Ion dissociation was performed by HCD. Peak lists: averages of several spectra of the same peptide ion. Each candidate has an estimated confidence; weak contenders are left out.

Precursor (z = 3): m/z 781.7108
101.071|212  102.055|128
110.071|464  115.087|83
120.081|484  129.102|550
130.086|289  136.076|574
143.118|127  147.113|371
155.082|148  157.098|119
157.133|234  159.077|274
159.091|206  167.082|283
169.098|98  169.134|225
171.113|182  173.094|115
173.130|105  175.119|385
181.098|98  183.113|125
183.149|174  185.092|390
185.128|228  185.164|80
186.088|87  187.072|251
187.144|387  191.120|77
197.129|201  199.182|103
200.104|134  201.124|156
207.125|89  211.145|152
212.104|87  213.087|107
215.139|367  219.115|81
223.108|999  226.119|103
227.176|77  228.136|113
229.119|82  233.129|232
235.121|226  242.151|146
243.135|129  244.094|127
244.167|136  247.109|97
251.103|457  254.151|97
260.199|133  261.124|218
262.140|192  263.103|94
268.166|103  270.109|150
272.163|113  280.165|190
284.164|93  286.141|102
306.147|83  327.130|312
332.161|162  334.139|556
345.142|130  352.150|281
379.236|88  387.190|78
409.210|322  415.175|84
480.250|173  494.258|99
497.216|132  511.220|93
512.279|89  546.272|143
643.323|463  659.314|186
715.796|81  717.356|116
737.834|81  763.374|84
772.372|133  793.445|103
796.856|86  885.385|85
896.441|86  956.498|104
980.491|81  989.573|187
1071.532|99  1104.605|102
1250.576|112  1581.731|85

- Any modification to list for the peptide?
  The answer is yes: oxidation on D12.

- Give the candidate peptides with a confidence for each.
  SYTLPSLPYAYD[Oxidation]ALEPHFDK (confidence 0.99)

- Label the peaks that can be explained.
  147.113 is y1 +K; 262.140 is y2 +D; 409.210 is y3 +F; 546.272 is y4 +H; 643.323 is y5 +P; 772.372 is y6 +E; 956.498 is y8 +AL; 1250.576 is y10 +YD[Oxidation]; 1581.731 is y13 +PYA; 251.103 is b2 +SY; 352.150 is b3 +T; 129.102 is y1-H2O; 130.086 is y1-NH3; 334.139 is b3-H2O; 223.108 is a2; 332.161 is internal PYA; 497.216 is internal PHFD; 102.055 is immonium E; 110.071 is immonium H; 120.081 is immonium F; 136.076 is immonium Y

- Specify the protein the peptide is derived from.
  Superoxide dismutase [Mn] (sodA, P00448), residues 2 to 21.

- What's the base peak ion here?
  m/z 223.108: a2, the first 2 residues (SY), charge 1+, minus CO.

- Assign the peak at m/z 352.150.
  The signal at m/z 352.150 is annotated b3: the first 3 residues (SYT), charge 1+.

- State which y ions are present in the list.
  y1, y2, y3, y4, y5, y6, y8, y10 and y13.